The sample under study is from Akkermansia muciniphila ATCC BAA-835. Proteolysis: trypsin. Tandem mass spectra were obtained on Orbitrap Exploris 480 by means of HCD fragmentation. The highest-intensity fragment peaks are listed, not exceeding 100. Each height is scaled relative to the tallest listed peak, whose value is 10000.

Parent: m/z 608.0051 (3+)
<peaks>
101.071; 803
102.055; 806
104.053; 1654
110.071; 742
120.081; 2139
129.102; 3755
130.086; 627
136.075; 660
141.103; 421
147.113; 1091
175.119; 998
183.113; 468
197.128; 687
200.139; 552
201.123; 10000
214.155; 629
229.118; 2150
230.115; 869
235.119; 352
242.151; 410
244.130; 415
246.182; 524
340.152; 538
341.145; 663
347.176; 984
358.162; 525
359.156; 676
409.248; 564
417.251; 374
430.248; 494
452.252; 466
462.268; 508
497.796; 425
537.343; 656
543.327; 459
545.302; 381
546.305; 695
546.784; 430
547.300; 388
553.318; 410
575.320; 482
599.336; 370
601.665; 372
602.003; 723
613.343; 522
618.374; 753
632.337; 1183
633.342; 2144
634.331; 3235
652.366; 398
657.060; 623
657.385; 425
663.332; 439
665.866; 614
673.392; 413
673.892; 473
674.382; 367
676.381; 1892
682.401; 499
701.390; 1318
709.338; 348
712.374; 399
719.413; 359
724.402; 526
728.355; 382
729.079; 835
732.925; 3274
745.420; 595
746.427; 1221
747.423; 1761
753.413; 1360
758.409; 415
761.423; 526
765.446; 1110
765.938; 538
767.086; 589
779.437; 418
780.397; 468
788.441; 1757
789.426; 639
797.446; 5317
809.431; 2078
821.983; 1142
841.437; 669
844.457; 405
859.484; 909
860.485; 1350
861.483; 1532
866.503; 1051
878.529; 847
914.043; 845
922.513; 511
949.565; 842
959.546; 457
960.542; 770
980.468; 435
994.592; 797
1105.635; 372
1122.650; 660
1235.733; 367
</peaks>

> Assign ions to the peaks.
147.113 is y1 +K, 246.182 is y2 +V, 409.248 is y3 +Y, 537.343 is y4 +K, 652.366 is y5 +D, 753.413 is y6 +T, 866.503 is y7 +L, 994.592 is y8 +K, 497.796 is y8++, 1122.650 is y9 +Q, 1235.733 is y10 +I, 618.374 is y10++, 682.401 is y11++ +Q, 732.925 is y12++ +T, 797.446 is y13++ +E, 229.118 is b2 +DL, 358.162 is b3 +E, 129.102 is y1-H2O, 130.086 is y1-NH3, 1105.635 is y9-NH3, 553.318 is y9-NH3++, 673.392 is y11-H2O++, 673.892 is y11-NH3++, 788.441 is y13-H2O++, 340.152 is b3-H2O, 634.331 is b11-H2O++, 780.397 is b13-NH3++, 201.123 is a2, 602.003 is precursor-H2O+++, 214.155 is internal-QI-CO, 230.115 is internal-TQ, 242.151 is internal-QI, 244.130 is internal-DK, 341.145 is internal-ETQ-H2O, 359.156 is internal-ETQ, 101.071 is imm. Q, 102.055 is imm. E, 136.075 is imm. Y

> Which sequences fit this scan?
{"DLETQIQKLTDKYVK": 0.99}